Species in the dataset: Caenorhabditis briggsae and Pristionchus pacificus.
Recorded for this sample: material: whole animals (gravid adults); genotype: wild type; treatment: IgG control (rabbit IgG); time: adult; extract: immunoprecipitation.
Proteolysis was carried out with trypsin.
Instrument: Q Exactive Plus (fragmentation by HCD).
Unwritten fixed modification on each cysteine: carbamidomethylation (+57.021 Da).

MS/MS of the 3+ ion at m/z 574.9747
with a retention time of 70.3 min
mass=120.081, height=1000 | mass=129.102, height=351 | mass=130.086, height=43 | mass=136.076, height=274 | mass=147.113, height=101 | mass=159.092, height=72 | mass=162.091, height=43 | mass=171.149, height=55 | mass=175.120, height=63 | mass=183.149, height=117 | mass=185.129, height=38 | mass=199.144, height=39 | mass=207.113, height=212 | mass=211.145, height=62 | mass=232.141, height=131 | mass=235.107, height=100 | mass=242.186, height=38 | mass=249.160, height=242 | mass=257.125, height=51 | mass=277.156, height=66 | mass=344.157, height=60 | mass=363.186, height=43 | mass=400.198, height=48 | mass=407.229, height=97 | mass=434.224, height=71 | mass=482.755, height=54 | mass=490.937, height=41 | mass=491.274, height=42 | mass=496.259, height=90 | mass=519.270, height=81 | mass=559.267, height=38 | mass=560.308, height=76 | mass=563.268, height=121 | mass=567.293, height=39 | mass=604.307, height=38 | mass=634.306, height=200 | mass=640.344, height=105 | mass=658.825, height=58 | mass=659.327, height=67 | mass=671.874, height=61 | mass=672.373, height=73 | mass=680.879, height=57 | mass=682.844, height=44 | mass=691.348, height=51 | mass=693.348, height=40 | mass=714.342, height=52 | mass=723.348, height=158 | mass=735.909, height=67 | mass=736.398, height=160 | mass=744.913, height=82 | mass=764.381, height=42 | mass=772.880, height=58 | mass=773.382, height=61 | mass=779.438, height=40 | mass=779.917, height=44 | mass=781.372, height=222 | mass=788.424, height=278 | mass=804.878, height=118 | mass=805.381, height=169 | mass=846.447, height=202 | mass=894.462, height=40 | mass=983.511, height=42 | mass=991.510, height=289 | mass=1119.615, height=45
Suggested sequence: FSQQLKPIFAEASEK
ID confidence: 0.99
PTMs: none; Calculated monoisotopic mass: 1721.8988 Da; Bond coverage: 11 of 14; Organism: Pristionchus pacificus; Order not fixed by the main ion series: Q3-L5, S13-E14
Identified fragments: 120.081 imm(F), 129.102 y1-18, 130.086 y1-17, 147.113 y1, 183.149 internal PI-28, 207.113 a2, 211.145 internal PI, 235.107 b2, 242.186 internal LK, 257.125 internal QQ, 344.157 internal SQQ, 363.186 y3, 434.224 y4, 496.259 y9^2, 560.308 y10^2, 563.268 y5, 604.307 b5, 634.306 y6, 671.874 b12-18^2, 672.373 y12-17^2, 680.879 b12^2, 735.909 y13-18^2, 736.398 y13-17^2, 744.913 y13^2, 779.917 y14-17^2, 781.372 y7, 788.424 y14^2, 894.462 y8, 991.510 y9, 1119.615 y10